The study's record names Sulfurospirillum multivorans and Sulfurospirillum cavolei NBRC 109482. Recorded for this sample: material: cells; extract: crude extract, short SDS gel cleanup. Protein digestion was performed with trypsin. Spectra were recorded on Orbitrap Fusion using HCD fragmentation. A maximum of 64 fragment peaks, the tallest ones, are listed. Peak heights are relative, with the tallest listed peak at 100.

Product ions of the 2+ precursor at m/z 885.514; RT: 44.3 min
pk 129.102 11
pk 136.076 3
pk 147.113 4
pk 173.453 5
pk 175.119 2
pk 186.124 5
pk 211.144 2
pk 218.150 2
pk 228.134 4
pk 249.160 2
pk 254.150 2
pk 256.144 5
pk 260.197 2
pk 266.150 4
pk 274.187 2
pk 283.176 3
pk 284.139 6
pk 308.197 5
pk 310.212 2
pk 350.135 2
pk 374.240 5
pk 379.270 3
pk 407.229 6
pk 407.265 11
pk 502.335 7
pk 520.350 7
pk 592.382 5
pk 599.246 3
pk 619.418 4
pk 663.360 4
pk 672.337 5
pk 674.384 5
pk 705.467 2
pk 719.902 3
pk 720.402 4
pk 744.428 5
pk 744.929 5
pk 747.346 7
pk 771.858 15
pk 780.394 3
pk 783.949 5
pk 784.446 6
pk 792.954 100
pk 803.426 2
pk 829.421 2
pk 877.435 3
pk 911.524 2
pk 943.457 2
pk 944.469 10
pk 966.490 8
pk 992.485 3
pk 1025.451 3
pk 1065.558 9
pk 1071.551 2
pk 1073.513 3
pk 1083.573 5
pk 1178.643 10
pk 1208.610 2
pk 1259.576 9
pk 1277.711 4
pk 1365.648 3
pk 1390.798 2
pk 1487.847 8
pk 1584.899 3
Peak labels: 147.113 (y1) | 260.197 (y2) | 374.240 (y3) | 502.335 (y4) | 674.384 (y6) | 803.426 (y7) | 966.490 (y8) | 1065.558 (y9) | 1178.643 (y10) | 1277.711 (y11) | 1390.798 (y12) | 1487.847 (y13) | 744.428 (y13++) | 1584.899 (y14) | 792.954 (y14++) | 186.124 (b2) | 283.176 (b3) | 592.382 (b6) | 705.467 (b7) | 129.102 (y1-H2O) | 783.949 (y14-H2O++) | 784.446 (y14-NH3++) | 266.150 (b3-NH3) | 211.144 (internal-PL) | 228.134 (internal-NL) | 308.197 (internal-PPL) | 310.212 (internal-PLV) | 407.265 (internal-PPLV) | 520.350 (internal-PPLVI) | 619.418 (internal-PPLVIV) | 136.076 (immonium Y) | 744.929 (y13++ 13C)
Suggested sequence: GKPPLVIVYEGDKNLK
Conf.: 99%
Calculated mass: 1769.0087 Da
Bond coverage: 13 of 15
Protein match: ABC-type tungstate transport system, periplasmic binding protein (SMUL_2865, A0AA86AQK6)
Position in protein: 206-221
Another precursor seems to contribute: YGEITHKYPFEPYK, charge 2, m/z 886.44; its peaks: 350.135 (b3) | 407.229 (y3) | 780.394 (y6) | 829.421 (b7) | 943.457 (y7) | 992.485 (b8) | 1071.551 (y8) | 1208.610 (y9) | 1365.648 (b11)